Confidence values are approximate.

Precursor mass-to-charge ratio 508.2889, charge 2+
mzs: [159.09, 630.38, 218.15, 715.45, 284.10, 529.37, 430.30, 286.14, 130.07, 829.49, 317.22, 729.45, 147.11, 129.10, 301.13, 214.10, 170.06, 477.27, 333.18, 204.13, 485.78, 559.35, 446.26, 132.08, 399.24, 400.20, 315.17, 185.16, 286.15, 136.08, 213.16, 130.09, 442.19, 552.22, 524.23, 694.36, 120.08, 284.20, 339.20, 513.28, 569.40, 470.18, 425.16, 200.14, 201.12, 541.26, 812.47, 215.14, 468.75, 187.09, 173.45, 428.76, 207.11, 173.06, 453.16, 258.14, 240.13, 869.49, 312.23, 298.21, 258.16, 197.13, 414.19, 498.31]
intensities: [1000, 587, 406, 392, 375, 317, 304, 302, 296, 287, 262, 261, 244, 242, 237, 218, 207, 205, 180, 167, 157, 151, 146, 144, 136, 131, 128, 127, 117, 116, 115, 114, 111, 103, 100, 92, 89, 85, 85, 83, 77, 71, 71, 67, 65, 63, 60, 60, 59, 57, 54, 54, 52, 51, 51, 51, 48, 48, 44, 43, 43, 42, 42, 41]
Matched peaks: 147.11 [y(1)]; 218.15 [y(2)]; 317.22 [y(3)]; 430.30 [y(4)]; 529.37 [y(5)]; 715.45 [y(6)]; 829.49 [y(7)]; 301.13 [b(2)]; 129.10 [y(1)-H2O]; 130.09 [y(1)-NH3]; 200.14 [y(2)-H2O]; 201.12 [y(2)-NH3]; 812.47 [y(7)-NH3]; 284.10 [b(2)-NH3]; 470.18 [b(3)-NH3]; 185.16 [int VL-CO]; 213.16 [int VL]; 258.16 [int WV-CO]; 284.20 [int LVA]; 286.15 [int WV]; 312.23 [int VLV]; 399.24 [int WVL]; 400.20 [int NWV]; 498.31 [int WVLV]; 513.28 [int NWVL]; 159.09 [W immonium]
Call: WNWVLVAK (99%)
Molecular formula: C51H74N12O10 | Monoisotopic mass: 1014.5651 Da | Precursor error: -1.8 ppm | Protein: Methyl-accepting chemotaxis protein (SMUL_0302, A0AA86AJU1) | Measured neutral mass: 1014.563 Da

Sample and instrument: Species listed for the study: Sulfurospirillum multivorans and Sulfurospirillum cavolei NBRC 109482. The protease here was trypsin. Data were collected with HCD fragmentation on Orbitrap Fusion.